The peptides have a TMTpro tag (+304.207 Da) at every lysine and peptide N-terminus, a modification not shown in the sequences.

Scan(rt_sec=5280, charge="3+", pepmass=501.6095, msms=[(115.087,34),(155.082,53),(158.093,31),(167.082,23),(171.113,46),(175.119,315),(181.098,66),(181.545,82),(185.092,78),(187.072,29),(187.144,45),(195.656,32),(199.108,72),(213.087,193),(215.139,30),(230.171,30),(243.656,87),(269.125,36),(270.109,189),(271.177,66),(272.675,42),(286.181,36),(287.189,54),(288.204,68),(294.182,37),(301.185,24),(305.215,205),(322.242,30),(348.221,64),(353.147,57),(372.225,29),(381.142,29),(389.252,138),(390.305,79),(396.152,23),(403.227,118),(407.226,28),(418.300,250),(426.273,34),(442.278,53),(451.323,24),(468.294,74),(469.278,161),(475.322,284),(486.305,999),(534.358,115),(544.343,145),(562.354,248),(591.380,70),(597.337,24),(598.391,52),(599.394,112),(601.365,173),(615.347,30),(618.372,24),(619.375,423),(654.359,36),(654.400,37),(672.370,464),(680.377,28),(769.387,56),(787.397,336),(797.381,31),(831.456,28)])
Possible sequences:
1) LGSGPDGEPTIR	very high
Molecular formula: C58[13C]7H108N16[15N]2O22; Calculated mass: 1501.8061 Da; Error: +0.4 ppm; Protein match: Protein kinase C gamma type (Prkcg, P63318); Protein positions: 598-609
Peak assignments: 175.12: y1; 288.20: y2; 389.25: y3; 486.31: y4; 243.66: y4²⁺; 615.35: y5; 672.37: y6; 787.40: y7; 418.30: b1; 475.32: b2; 562.35: b3; 619.38: b4; 831.46: b6; 158.09: y1-NH3; 271.18: y2-NH3; 372.23: y3-NH3; 468.29: y4-H2O; 469.28: y4-NH3; 597.34: y5-H2O; 654.36: y6-H2O; 769.39: y7-H2O; 544.34: b3-H2O; 601.37: b4-H2O; 390.31: a1; 534.36: a3; 591.38: a4; 155.08: int(GP); 171.11: int(PT-CO); 181.10: int(PT-H2O); 185.09: int(PD-CO); 187.07: int(GE); 187.14: int(TI-CO); 199.11: int(PT); 213.09: int(PD); 215.14: int(TI); 270.11: int(GPD); 305.22: whole tag

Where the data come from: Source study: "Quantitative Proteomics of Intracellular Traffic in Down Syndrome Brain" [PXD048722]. The sample was taken from Mus musculus. The study asks whether chronic fluoxetine treatment in young adulthood changes the synaptic proteome of the cerebral cortex in the Ts65Dn Down syndrome mouse model compared with euploid littermates. Male trisomic and euploid mice received fluoxetine or water from 28 to 88 days of age (4 per group), and synaptic fractions were compared by multiplexed quantitative proteomics. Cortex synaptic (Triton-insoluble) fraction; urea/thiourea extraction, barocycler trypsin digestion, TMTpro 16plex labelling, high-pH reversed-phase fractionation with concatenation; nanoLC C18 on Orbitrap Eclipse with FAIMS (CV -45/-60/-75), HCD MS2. The sample: strain: Ts65Dn x B6C3F1 offspring; material: cerebral cortex synaptic fraction; extract: Triton-insoluble synaptic fraction. Cleavage enzyme: trypsin.